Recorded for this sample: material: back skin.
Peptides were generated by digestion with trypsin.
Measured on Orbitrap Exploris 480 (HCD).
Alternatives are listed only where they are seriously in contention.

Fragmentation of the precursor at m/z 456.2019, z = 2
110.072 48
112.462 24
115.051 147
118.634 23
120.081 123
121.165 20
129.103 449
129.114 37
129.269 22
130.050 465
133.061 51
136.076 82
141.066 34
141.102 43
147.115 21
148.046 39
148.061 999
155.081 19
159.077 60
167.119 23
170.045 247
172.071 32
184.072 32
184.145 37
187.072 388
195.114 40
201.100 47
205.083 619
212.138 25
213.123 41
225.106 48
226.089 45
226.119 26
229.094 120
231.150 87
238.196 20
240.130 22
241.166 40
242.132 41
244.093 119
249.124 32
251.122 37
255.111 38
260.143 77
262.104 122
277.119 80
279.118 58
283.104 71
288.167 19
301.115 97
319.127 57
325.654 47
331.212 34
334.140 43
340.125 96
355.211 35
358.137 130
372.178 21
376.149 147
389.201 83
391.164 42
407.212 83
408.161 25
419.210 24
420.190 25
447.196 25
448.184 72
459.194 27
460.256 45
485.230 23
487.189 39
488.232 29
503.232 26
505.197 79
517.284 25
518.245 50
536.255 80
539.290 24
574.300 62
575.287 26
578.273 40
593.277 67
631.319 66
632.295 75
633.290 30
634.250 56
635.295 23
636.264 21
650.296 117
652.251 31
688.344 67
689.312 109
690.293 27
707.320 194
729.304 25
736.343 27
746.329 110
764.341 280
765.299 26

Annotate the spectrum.
148.061 y(1), 205.083 y(2), 130.050 y(1)-H2O, 187.072 y(2)-H2O, 764.341 b(8), 707.320 b(7), 376.149 y(5), 115.051 int. GG, 358.137 y(5)-H2O, 120.081 immonium F, 262.104 y(3), 229.094 int. GGGG, 244.093 y(3)-H2O, 650.296 b(6), 746.329 b(8)-H2O, 689.312 b(7)-H2O, 301.115 y(4)-H2O, 389.201 b(3)-H2O, 407.212 b(3), 277.119 int. FE, 536.255 b(4), 260.143 b(2), 593.277 b(5), 279.118 int. MF, 319.127 y(4), 634.250 y(7)-H2O, 518.245 b(4)-H2O, 325.654 b(6)^2, 334.140 int. FEG, 391.164 int. FEGG, 242.132 b(2)-H2O, 251.122 int. MF-CO, 249.124 int. FE-CO, 172.071 int. GGG, 736.343 a(8), 690.293 b(7)-NH3, 447.196 precursor-H2O^2, 408.161 int. MFE

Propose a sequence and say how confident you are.
KMFEGGGGE
Posterior probability: 0.99
Alternatives: n/a

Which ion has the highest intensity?
m/z 148.061 is labelled y(1), which refers to the last residue (E), charge 1+.

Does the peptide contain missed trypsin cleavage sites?
Missed sites: 1, after K1.

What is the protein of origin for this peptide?
Troponin I, fast skeletal muscle (TNNI2, A0ABM5F8N1, Pogona vitticeps), residues 198 to 206.